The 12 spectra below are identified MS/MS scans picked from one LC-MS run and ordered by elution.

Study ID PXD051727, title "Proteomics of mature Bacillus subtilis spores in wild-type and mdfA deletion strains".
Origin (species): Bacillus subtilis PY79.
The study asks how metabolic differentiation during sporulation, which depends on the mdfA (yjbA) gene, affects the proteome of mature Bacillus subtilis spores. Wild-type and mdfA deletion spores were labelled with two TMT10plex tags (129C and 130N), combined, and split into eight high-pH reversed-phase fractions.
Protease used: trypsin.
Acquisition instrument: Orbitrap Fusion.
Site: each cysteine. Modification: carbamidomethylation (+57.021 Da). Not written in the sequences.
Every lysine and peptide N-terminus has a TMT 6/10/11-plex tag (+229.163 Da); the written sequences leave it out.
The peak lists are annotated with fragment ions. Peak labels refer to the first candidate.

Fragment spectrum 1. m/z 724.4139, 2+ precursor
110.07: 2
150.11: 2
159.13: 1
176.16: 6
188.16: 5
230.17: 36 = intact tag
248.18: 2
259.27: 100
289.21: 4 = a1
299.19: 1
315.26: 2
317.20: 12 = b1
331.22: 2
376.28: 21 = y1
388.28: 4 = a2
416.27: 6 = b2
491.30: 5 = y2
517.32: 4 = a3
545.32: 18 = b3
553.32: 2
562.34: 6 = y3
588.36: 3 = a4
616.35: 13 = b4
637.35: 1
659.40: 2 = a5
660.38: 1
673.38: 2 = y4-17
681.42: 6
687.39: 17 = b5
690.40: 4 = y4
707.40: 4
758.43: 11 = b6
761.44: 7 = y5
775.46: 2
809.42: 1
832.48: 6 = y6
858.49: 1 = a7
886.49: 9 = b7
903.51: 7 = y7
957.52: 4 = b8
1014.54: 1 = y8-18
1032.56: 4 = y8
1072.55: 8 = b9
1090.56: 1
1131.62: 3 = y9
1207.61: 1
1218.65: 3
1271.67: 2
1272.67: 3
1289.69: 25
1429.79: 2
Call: SVEAAAQADK - near certain

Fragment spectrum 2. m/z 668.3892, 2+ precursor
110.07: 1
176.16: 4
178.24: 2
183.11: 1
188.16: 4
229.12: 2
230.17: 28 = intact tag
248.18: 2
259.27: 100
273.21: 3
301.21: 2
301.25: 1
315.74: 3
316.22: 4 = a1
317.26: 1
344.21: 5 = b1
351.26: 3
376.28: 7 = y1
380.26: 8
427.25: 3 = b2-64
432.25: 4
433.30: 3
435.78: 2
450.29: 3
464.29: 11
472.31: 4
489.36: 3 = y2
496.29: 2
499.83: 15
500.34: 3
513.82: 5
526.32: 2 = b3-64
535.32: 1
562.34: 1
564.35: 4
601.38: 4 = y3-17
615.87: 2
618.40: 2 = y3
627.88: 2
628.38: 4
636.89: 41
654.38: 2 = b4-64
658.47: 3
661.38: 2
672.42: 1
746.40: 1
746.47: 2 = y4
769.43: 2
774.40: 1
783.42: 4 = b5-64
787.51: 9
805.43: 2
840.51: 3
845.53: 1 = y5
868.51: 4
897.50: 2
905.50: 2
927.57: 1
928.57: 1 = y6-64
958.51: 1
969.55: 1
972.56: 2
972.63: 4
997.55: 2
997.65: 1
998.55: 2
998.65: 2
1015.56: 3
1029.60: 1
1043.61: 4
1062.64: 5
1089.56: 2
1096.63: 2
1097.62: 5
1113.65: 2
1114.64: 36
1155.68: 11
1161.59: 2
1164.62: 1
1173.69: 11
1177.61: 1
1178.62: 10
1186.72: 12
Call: NM(+15.99)VQELK - very likely

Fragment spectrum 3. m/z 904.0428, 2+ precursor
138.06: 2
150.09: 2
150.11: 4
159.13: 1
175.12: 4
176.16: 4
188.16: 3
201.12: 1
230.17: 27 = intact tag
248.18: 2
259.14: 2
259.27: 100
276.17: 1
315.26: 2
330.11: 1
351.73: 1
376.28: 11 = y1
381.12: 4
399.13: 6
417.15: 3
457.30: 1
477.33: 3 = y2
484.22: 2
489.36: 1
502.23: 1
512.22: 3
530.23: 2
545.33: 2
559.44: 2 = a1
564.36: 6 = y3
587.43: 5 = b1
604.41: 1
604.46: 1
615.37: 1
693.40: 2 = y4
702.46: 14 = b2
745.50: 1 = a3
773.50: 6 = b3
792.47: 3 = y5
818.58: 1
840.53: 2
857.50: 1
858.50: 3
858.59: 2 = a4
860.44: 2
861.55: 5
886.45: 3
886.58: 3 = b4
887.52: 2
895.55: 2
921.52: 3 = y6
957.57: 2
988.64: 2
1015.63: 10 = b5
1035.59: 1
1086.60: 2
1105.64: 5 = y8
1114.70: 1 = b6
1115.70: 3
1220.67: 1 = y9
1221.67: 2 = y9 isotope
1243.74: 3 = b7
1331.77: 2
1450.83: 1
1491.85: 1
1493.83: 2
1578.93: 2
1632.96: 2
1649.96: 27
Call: KDAIEVESTK - near certain

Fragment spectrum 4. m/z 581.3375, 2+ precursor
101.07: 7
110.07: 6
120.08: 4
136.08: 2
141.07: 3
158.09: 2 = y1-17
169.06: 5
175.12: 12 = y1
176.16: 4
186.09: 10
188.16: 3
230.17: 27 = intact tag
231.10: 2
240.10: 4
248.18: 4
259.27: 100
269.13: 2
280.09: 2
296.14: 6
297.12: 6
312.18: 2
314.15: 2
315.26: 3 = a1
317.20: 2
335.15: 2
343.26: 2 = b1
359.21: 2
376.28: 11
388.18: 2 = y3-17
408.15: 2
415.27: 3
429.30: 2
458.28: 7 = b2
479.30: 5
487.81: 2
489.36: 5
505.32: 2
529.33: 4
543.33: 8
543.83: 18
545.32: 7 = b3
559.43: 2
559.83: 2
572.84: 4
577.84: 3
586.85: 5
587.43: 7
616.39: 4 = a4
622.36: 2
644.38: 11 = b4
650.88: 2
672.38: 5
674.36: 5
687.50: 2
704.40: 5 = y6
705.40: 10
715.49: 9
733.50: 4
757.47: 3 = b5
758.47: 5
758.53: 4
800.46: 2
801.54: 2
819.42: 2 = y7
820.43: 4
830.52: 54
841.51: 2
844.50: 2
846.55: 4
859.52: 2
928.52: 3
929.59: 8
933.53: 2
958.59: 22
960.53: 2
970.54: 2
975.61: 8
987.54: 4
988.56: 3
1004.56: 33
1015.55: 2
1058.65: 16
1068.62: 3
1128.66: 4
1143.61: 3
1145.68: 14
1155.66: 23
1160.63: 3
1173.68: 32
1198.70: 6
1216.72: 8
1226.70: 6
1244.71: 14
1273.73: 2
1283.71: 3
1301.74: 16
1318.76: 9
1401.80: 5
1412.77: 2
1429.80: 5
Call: LDSVITER - very likely

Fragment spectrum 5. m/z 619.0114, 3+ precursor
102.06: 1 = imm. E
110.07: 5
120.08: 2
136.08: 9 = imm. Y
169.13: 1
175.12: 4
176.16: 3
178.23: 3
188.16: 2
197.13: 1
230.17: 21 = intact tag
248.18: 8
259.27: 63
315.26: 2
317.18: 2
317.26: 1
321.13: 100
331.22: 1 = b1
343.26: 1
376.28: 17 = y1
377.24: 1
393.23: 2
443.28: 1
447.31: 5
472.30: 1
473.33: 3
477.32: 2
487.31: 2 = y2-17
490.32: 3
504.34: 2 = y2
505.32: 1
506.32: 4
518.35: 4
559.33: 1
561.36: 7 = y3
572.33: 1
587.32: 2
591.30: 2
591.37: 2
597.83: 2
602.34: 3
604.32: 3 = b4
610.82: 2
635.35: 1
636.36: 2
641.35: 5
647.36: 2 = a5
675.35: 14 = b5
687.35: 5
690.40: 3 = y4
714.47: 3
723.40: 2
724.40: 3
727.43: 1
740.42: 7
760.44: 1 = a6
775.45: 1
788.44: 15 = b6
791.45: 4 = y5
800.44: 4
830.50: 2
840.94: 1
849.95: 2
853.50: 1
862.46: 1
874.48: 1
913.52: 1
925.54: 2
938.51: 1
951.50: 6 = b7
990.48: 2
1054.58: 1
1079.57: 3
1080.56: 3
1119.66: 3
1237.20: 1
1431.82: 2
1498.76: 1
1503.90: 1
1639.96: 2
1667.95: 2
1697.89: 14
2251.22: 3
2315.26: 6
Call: TEGSAIYLTEGQK - near certain

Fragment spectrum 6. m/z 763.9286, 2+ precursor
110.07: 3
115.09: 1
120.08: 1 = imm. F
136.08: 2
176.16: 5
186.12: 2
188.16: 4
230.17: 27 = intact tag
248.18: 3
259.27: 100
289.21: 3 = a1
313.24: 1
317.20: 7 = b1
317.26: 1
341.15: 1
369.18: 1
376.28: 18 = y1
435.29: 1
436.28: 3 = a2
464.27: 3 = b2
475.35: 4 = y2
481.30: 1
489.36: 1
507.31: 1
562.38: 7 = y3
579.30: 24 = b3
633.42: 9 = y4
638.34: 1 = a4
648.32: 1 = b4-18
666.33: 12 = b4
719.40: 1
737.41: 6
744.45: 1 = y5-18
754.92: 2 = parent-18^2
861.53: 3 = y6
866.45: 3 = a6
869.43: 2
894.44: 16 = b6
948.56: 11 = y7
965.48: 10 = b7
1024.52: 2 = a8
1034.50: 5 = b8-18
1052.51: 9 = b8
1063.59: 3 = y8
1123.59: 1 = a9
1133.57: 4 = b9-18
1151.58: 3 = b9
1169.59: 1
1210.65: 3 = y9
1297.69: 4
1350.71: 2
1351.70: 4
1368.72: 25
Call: SFDSVEASVK - near certain

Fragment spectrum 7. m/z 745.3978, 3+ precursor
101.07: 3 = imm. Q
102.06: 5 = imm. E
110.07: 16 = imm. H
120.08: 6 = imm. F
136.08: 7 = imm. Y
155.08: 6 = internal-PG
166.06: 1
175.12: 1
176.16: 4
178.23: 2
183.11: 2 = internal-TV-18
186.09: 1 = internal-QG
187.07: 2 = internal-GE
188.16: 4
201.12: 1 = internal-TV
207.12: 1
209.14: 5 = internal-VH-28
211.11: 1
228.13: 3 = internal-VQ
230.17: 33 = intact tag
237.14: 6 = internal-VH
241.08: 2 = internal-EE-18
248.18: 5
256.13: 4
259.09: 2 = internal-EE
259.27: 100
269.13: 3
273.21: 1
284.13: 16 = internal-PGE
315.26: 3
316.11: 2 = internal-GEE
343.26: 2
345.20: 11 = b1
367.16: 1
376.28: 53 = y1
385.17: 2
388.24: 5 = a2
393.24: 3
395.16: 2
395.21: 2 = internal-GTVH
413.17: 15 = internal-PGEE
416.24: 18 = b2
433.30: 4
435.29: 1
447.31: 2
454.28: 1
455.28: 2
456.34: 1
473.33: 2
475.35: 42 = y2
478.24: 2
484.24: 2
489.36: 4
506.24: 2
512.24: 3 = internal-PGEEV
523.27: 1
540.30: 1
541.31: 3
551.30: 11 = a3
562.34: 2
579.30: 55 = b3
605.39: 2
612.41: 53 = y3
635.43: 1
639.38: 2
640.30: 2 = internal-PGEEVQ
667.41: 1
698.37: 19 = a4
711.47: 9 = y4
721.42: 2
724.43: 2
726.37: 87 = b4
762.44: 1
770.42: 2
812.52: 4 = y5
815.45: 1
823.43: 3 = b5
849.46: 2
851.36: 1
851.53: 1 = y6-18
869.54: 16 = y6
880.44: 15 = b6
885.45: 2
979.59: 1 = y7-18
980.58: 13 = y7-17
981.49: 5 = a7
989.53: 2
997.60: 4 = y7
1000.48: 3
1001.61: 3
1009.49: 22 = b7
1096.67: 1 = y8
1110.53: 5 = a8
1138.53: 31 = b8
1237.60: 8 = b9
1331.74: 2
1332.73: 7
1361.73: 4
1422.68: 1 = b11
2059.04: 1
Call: DAYFPGEEVQGTVHVK - near certain

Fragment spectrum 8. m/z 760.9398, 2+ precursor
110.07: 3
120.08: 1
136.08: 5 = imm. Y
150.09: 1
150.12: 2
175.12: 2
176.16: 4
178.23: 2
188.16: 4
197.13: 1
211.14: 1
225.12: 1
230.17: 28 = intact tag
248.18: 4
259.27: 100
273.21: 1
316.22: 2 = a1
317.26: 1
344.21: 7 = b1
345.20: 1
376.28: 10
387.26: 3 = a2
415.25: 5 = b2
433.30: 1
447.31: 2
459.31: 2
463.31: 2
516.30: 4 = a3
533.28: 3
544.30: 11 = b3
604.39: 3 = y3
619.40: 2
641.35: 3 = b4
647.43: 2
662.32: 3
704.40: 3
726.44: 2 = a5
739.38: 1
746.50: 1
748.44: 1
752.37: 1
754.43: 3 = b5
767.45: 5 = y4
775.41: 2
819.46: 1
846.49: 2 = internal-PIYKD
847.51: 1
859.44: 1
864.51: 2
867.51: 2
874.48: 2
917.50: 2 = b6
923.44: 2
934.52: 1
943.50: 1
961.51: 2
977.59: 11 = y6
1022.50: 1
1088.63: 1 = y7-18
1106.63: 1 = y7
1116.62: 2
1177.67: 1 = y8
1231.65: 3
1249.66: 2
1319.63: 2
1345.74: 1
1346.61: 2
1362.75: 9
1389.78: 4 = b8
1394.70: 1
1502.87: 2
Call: NAEPIYKDL - near certain

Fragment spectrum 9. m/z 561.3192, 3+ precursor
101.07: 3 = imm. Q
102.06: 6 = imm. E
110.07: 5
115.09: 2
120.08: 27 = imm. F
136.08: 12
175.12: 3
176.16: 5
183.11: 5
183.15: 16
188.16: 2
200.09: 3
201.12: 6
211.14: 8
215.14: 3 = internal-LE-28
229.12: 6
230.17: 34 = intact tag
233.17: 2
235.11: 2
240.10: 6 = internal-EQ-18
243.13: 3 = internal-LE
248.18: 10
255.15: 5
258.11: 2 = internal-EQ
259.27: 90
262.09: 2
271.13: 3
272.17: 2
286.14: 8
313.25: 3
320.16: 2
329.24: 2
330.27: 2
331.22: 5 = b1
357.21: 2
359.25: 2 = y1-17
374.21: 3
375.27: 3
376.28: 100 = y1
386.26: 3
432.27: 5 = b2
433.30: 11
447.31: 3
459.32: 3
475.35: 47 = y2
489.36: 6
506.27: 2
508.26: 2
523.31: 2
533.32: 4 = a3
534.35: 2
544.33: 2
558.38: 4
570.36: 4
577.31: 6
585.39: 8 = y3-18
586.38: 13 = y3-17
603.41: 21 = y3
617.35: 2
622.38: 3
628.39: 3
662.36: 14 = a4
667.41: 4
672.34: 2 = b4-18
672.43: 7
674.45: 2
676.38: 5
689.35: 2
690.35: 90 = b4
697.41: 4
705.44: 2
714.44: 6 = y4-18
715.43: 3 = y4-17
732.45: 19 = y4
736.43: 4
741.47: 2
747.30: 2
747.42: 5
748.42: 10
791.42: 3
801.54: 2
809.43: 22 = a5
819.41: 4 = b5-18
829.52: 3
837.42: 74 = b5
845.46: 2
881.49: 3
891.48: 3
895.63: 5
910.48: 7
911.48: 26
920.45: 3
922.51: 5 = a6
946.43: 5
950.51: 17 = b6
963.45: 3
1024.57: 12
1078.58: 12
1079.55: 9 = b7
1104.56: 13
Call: TTEEFLEQVK - near certain

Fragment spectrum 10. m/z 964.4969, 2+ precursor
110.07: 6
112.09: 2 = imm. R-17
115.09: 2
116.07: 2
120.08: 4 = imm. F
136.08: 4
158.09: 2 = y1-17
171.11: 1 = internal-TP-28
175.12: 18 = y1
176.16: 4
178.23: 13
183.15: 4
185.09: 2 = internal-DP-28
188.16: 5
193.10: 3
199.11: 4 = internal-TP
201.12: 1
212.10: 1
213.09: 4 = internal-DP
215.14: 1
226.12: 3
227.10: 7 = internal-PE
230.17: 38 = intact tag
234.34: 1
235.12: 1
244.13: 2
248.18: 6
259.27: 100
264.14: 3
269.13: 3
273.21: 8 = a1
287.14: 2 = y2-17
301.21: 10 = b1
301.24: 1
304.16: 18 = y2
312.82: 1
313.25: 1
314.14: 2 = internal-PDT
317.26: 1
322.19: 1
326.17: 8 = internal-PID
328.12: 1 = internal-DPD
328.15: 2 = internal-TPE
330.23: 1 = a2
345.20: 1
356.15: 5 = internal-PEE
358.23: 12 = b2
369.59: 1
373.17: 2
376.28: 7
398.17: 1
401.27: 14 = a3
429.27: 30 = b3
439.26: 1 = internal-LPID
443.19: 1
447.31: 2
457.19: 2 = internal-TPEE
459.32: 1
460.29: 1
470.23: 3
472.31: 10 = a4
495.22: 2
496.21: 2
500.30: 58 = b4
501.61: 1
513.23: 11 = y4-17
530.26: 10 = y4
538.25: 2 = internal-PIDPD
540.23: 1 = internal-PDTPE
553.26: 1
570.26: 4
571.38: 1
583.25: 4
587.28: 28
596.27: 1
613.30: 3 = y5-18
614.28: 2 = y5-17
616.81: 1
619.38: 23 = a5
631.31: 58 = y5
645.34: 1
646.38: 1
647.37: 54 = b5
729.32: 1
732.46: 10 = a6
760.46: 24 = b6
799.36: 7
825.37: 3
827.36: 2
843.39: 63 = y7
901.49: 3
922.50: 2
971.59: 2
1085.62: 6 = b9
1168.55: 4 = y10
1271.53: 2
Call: AGAAFLPIDPDTPEER - very likely

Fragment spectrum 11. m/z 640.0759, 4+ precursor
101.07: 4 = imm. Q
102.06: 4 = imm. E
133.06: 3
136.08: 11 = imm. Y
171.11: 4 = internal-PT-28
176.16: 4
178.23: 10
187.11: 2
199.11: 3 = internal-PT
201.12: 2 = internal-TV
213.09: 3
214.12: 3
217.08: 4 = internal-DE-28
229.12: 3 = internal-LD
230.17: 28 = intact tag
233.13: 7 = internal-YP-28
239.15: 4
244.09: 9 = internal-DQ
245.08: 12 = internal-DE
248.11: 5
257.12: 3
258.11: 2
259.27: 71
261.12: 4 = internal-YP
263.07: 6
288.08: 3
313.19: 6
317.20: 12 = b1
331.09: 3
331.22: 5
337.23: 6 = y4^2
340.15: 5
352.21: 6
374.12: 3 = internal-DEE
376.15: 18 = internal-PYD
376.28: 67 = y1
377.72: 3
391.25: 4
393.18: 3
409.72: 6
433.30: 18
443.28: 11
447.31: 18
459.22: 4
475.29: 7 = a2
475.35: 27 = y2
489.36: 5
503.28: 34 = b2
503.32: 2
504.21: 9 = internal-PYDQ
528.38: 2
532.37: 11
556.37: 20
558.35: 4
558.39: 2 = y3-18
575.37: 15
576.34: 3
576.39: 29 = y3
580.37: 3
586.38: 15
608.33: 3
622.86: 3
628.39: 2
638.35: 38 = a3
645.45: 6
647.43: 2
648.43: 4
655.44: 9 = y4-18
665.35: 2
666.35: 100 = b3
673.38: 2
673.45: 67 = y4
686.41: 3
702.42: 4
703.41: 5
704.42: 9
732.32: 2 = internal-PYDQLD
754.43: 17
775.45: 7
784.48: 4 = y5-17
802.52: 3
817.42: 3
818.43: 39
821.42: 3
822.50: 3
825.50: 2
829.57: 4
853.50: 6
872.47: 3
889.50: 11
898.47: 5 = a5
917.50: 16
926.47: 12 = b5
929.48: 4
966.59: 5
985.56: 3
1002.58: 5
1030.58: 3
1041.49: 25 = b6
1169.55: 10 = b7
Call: SWYPYDQLDEETQPTVK - near certain
Probably co-isolated: GGVIM(+15.99)DVINAEQAK/3 at m/z 640.36, with b3 443.28, y2 447.31, b4 556.37, y3 575.37, b5 703.41, y4 704.42, y5 775.45, b6 818.43, y6 889.50, b7 917.50, y7 1002.58, b8 1030.58

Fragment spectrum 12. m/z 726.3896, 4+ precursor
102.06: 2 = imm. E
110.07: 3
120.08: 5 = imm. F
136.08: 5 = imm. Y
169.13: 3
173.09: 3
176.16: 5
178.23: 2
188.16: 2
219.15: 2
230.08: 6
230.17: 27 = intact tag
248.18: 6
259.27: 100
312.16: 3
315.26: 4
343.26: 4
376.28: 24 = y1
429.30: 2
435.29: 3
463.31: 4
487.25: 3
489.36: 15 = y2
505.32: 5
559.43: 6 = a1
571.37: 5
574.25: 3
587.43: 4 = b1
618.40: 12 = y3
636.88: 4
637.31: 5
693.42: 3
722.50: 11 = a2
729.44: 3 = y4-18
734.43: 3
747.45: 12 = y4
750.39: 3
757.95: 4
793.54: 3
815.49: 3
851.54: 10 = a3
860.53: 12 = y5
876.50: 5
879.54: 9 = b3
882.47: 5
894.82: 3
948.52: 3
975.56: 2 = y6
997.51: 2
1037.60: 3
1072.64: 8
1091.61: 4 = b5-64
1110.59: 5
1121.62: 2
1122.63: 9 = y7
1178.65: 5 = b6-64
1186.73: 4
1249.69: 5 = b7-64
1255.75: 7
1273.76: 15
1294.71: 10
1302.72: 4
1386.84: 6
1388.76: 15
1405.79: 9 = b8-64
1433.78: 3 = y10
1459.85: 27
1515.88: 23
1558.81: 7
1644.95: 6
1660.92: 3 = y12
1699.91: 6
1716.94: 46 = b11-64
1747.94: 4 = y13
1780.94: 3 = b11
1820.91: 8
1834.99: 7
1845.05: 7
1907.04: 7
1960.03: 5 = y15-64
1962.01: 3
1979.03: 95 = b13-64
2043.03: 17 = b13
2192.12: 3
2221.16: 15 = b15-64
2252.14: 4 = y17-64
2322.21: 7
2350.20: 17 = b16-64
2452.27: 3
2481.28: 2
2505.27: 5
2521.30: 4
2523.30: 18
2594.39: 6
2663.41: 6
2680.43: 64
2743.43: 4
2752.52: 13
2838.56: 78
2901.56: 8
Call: KYEM(+15.99)ESARPVDFDIEELK - near certain